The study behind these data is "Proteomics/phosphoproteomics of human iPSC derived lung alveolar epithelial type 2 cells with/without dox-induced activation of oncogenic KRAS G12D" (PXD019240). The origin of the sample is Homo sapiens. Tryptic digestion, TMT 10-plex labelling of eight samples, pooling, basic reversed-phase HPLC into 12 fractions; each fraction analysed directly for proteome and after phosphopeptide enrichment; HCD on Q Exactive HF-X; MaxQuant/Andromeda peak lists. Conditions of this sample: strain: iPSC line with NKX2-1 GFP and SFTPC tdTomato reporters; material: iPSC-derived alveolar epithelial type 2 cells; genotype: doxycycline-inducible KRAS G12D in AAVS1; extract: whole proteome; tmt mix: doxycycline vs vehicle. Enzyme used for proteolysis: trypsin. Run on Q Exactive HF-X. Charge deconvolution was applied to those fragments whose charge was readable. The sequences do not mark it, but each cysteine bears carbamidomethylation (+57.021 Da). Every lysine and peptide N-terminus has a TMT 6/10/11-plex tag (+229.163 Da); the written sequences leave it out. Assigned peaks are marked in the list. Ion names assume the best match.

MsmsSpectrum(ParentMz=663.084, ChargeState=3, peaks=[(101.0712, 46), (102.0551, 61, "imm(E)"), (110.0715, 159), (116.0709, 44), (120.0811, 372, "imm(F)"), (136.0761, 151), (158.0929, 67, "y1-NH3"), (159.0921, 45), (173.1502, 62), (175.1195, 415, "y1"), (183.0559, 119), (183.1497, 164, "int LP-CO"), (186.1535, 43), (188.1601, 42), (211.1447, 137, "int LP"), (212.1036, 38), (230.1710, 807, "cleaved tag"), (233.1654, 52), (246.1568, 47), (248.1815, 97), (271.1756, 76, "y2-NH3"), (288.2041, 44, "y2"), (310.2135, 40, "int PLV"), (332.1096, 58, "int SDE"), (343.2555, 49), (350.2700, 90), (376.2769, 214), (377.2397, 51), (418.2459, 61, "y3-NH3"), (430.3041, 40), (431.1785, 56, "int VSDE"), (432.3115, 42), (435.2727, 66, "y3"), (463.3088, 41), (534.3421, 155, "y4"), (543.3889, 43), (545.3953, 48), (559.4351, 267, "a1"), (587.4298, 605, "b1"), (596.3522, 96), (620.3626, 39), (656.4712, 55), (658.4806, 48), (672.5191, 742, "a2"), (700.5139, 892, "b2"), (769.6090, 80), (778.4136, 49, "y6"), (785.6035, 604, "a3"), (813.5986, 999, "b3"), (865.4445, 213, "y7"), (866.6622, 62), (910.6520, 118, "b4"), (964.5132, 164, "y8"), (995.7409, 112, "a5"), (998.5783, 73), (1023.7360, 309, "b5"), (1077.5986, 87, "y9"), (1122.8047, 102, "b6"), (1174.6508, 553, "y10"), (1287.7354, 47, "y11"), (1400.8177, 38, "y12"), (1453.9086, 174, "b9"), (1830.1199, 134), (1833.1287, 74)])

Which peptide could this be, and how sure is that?
KLLPLVSDEVFIR
Confidence: high

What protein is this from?
Glycogen phosphorylase, brain form (PYGB, P11216), residues 521 to 533.

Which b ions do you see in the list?
b1, b2, b3, b4, b5, b6 and b9.